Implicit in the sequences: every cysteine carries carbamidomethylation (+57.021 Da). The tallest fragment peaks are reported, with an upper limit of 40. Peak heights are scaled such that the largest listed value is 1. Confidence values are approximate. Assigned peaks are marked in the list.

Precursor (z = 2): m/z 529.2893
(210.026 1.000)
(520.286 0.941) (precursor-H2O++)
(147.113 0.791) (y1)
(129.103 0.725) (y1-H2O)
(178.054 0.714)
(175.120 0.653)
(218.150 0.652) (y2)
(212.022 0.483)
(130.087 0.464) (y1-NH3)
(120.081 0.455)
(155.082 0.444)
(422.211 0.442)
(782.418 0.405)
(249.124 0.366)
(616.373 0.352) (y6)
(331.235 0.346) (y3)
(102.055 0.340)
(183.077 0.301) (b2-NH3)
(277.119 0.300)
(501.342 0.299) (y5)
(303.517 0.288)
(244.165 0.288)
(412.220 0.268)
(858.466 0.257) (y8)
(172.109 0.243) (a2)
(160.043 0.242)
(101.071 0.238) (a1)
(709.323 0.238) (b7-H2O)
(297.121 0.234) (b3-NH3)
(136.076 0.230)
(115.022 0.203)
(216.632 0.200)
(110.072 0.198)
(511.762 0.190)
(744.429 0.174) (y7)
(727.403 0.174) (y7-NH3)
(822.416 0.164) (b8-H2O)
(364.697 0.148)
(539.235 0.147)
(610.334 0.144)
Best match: QANQDGLLAK, 99%
Formula: C44H76N14O16
Error: +7.2 ppm
Share of listed intensity explained: 45%
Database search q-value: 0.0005
Neutral mass: 1056.564 Da
Order taken from the database: Q1-A2, G6-L7

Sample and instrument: organism=Cohnella sp. Conditions of this sample: strain: 56 VKM B-36720; genome: JAZDQE000000000; material: culture supernatant (secretome); extract: in-gel tryptic digest. Enzyme used for proteolysis: trypsin. The fragmentation method was HCD, and the measurements were made on Q Exactive HF.